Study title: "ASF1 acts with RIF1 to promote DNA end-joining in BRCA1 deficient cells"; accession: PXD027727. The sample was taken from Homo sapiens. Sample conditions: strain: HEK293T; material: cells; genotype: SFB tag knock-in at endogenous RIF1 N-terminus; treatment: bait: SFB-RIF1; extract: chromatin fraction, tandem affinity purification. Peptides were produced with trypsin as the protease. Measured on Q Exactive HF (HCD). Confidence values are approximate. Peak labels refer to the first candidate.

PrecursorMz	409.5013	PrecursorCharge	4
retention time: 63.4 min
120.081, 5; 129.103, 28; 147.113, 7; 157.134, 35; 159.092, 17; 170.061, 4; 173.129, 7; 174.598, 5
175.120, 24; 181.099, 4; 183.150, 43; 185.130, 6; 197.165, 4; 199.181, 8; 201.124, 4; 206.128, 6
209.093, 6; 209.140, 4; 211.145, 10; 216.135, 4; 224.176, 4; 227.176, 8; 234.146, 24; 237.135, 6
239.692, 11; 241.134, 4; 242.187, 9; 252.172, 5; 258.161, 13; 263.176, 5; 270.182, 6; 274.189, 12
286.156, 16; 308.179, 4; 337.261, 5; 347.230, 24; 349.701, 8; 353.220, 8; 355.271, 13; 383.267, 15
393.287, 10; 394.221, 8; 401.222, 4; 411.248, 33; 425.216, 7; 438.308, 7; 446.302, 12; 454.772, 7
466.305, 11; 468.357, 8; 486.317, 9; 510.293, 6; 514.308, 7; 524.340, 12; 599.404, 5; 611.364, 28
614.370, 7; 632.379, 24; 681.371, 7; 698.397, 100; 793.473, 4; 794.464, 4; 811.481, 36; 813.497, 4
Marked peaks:
mz,ion
175.120,y1+
274.189,y2+
411.248,y3+
206.128,y3++
611.364,y5+
698.397,y6+
349.701,y6++
811.481,y7+
454.772,y8++
242.187,b2+
355.271,b3+
468.357,b4+
599.404,b5+
394.221,y3-NH3+
681.371,y6-NH3+
793.473,y7-H2O+
224.176,b2-H2O+
337.261,b3-H2O+
173.129,internal LS-CO
183.150,internal PL-CO
199.181,internal LL-CO
201.124,internal LS
209.140,internal HV-CO
211.145,internal PL
227.176,internal LL
237.135,internal HV
425.216,internal SSIH
486.317,internal KLLM
Call: LKLLMQPLSSIHVR (firm)
Modifications: none
Molecular formula: C74H131N21O18S
Precursor error: +3.6 ppm
Intensity explained: 54%
Bonds covered: 11 of 13
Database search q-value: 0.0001
Order not shown by the fragments: L1-K2, S10-I11